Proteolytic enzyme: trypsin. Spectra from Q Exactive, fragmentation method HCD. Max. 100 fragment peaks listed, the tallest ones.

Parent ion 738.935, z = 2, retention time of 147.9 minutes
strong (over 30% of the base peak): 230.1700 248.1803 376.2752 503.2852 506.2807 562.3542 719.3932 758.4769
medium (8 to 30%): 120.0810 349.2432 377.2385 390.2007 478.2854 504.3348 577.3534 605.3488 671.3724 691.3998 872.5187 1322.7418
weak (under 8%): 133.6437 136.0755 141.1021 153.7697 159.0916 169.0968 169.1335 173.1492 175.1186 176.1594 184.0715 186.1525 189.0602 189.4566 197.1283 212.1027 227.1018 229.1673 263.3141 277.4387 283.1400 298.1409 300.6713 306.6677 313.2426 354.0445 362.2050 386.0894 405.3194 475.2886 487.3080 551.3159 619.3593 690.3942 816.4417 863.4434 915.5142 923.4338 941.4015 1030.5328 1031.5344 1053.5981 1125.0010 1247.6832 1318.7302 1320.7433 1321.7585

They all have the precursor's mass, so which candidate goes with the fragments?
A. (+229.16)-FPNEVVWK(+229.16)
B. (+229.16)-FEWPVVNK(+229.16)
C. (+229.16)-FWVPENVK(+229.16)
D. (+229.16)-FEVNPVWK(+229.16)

Option: D; peptide: (+229.16)-FEVNPVWK(+229.16). Per candidate, the matched b and y ions number 5 for A, 3 for B, 2 for C and 10 for D.

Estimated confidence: 99%
Marked peaks:
imm(F)	120.0810
imm(W)	159.0916
PV-28 internal	169.1335
PV internal	197.1283
NP internal	212.1027
intact tag	230.1700
a1	349.2432
y1	376.2752
b1	377.2385
a2	478.2854
b2	506.2807
y2	562.3542
a3	577.3534
b3	605.3488
a4	691.3998
b4	719.3932
y4	758.4769
b5	816.4417
y5	872.5187
b6	915.5142